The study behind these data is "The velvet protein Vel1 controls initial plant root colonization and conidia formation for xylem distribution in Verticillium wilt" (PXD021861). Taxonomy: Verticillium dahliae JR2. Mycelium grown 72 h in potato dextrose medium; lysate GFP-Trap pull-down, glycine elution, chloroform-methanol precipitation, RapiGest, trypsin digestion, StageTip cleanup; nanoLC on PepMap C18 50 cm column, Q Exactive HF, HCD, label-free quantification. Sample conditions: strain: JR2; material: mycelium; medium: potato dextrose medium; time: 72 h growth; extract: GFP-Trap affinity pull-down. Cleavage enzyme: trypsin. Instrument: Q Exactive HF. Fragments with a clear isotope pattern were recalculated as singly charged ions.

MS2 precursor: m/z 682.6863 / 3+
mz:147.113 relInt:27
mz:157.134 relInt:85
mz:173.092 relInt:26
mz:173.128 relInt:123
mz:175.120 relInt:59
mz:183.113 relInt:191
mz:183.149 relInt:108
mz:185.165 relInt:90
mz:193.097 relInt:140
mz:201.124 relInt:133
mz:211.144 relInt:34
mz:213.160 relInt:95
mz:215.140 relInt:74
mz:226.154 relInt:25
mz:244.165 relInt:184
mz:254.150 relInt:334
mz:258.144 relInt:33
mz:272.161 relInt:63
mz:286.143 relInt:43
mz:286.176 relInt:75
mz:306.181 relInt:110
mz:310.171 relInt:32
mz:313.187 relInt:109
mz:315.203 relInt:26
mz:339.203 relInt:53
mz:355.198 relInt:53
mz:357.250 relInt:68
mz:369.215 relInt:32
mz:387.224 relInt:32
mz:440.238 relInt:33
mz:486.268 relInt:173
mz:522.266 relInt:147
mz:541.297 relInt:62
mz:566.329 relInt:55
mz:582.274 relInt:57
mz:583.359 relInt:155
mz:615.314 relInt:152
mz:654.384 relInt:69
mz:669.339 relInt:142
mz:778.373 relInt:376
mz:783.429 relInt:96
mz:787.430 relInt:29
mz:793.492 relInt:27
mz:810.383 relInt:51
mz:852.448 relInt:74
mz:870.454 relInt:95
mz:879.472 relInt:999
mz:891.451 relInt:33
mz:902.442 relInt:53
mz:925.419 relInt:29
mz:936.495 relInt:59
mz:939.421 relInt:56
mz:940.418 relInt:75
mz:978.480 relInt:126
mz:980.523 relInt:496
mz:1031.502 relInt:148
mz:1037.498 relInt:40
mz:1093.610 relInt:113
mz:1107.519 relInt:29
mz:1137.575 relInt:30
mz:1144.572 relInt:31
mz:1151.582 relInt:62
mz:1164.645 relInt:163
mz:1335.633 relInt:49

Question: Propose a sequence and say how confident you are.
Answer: DGIPSKIDLESIYEGNAPK, probability 99%

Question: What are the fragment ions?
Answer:
mz,ion
147.113,y1
244.165,y2
315.203,y3
486.268,y5
615.314,y6
778.373,y7
891.451,y8
978.480,y9
1107.519,y10
1335.633,y12
286.143,b3
226.154,y2-H2O
1137.575,b11-H2O
258.144,a3

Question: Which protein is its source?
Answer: Coronin (VDGE_06551, A0A2J8EWV4), residues 386 to 404; the same sequence is also encoded elsewhere (other genes: 1).

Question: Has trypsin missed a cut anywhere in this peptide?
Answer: The number of missed sites is 1: after K6.

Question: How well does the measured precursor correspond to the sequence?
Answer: The error is +2.6 ppm relative to the theoretical m/z of 682.6845.

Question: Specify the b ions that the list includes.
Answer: b3.